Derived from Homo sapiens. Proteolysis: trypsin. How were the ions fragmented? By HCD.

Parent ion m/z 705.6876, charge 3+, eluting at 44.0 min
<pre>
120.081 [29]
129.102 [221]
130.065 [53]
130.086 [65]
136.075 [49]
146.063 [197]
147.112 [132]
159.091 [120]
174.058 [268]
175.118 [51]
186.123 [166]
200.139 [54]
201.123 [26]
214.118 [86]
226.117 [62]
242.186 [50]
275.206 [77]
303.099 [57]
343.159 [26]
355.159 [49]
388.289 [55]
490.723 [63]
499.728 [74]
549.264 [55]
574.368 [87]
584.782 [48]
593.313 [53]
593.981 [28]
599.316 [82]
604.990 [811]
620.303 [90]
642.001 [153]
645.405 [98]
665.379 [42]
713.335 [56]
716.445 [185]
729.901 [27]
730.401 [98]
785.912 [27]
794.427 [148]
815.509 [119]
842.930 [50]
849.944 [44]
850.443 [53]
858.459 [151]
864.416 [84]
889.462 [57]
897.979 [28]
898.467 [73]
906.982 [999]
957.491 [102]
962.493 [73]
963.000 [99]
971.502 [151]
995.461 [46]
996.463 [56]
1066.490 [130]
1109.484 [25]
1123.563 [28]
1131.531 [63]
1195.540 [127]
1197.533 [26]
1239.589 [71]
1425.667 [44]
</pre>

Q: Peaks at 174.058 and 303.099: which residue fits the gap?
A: Here the gap is 129.041, a match for glutamate (E) with its residue mass of 129.043.

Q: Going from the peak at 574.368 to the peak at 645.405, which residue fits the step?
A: Observed 71.037, residue mass 71.037, matched to alanine (A).

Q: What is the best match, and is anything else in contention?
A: [Acetyl]-MEPQEERETQVAAWLKK [99%]

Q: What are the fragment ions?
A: y1-18 = 129.102, y1-17 = 130.086, a1 = 146.063, y1 = 147.112, immonium W = 159.091, b1 = 174.058, internal PQ = 226.117, internal LK = 242.186, y2 = 275.206, b2 = 303.099, internal EPQ = 355.159, y3 = 388.289, y4 = 574.368, y15(3+) = 604.990, y5 = 645.405, y11(2+) = 665.379, y6 = 716.445, y12(2+) = 729.901, y13-17(2+) = 785.912, y13(2+) = 794.427, y7 = 815.509, y14-17(2+) = 849.944, y14-17(2+) 13C = 850.443, y14(2+) = 858.459, y15-18(2+) = 897.979, y15-17(2+) = 898.467, y15(2+) = 906.982, y16-18(2+) = 962.493, y16-17(2+) = 963.000, y16(2+) = 971.502